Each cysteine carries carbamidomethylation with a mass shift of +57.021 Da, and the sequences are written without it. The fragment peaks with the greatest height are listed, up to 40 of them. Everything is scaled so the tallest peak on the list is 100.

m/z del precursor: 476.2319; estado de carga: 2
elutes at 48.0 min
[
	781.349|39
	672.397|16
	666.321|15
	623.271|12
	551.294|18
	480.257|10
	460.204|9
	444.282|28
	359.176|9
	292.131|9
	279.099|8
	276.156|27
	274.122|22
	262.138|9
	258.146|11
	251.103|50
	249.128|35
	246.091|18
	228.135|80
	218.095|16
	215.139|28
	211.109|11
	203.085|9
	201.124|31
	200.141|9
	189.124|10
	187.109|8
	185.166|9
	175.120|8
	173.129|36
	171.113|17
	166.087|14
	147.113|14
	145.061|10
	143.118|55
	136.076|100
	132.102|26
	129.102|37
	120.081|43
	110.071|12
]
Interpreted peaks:
* 175.120 = y1 +R
* 480.257 = y4 +ASF
* 551.294 = y5 +A
* 666.321 = y6 +D
* 781.349 = y7 +D
* 171.113 = b2 +GL
* 143.118 = a2
* 258.146 = a3
* 120.081 = F immonium
Peptide: GLDDAASFR - 0.90
Modifications: none | Molecular formula: C40H62N12O15 | Theoretical neutral mass: 950.4458 Da | Precursor error: +3.7 ppm | Bonds covered: 5 of 8 | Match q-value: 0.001 | Precursor neutral mass: 950.449 Da | Peptide ends: one end was not made by the enzyme | Order taken from the database: G1-L2, A6-F8

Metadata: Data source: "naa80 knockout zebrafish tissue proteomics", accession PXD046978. Sample species: Danio rerio. Zebrafish carrying CRISPR knockout alleles of naa80, the actin N-terminal acetyltransferase, were used to test whether Naa80 acetylates actins in vivo. Skeletal muscle, heart and gut from wild-type, heterozygous and homozygous (two allele) adult fish were analysed by shotgun proteomics to read actin N-terminal acetylation status. Protein cleavage by trypsin. Spectra from Orbitrap Exploris 480, fragmentation method HCD.